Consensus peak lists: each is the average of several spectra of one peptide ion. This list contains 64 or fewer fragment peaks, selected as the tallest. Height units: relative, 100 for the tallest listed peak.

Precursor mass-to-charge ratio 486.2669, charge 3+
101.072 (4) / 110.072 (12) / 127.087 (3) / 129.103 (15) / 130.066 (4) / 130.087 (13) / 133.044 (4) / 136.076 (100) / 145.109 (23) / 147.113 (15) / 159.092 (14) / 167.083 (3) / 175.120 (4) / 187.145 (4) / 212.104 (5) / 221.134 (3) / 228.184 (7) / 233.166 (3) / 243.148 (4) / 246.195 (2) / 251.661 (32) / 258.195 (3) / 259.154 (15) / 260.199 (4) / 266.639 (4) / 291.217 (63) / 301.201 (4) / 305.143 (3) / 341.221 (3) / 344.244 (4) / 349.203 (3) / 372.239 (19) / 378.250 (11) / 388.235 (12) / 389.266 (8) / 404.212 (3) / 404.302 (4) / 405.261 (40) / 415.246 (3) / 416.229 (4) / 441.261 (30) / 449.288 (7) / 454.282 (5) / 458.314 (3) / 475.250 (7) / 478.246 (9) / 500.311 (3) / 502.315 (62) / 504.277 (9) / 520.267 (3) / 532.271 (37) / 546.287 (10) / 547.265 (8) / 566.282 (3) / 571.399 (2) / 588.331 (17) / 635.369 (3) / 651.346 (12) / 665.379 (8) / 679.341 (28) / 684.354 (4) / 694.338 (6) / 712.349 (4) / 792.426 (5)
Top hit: [iTRAQ4plex]-NLC[Carbamidomethyl]FIYPNK[iTRAQ4plex]
Chance of being right: 0.99
Share of listed intensity explained: 63%
Fragment ions:
133.044 → imm(C(cam))
136.076 → imm(Y)
145.109 → intact tag
212.104 → int PN
243.148 → y3-17^2+
251.661 → y3^2+
259.154 → b1
291.217 → y1
344.244 → a2
372.239 → b2
388.235 → y2-17
405.261 → y2
502.315 → y3
504.277 → a3
532.271 → b3
651.346 → a4
665.379 → y4
679.341 → b4
792.426 → b5

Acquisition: Sampled organism(s): Plasmodium falciparum. Fragmentation | HCD.